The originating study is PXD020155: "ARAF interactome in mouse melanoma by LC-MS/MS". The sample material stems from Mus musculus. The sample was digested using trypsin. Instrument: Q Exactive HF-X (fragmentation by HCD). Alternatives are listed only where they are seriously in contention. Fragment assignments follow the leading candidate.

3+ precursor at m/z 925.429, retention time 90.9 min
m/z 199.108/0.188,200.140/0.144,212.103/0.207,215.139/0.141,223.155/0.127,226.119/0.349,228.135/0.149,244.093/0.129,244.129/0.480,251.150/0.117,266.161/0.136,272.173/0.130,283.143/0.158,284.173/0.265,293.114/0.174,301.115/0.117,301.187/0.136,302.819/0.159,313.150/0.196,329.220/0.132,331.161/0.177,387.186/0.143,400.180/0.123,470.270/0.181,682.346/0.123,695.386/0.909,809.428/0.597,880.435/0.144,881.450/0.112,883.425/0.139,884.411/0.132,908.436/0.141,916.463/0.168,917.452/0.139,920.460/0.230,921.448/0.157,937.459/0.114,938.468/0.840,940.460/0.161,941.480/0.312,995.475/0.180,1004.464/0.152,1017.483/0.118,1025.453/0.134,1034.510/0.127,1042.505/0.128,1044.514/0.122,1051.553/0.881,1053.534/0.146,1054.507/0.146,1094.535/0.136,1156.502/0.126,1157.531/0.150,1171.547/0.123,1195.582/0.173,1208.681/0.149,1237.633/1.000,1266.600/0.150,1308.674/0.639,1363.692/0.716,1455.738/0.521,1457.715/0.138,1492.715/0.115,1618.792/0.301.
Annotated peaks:
* 212.103 = int. NP
* 226.119 = b3-H2O
* 244.093 = int. EN
* 244.129 = b3
* 266.161 = y2-H2O
* 284.173 = y2
* 313.150 = b4-H2O
* 331.161 = b4
* 400.180 = b5-H2O
* 470.270 = y4
* 695.386 = y6
* 809.428 = y7
* 920.460 = y8-H2O
* 921.448 = y8-NH3
* 938.468 = y8
* 995.475 = y16-H2O²⁺
* 1004.464 = y16²⁺
* 1025.453 = b10
* 1034.510 = y9-NH3
* 1051.553 = y9
* 1156.502 = b11
* 1237.633 = y10
* 1308.674 = y11
* 1455.738 = y12
* 1618.792 = y13
Call: SGVSSSYVEEMYFAWLENPQSVHK (99%)
Modified residues: none; Molecular formula: C125H180N30O40S; Bonds covered: 14 of 23; Protein's organism: Mus musculus; Neutral mass: 2773.265 Da; Order taken from the database: S1-V3, S5-V8, P19-Q20, S21-V22, H23-K24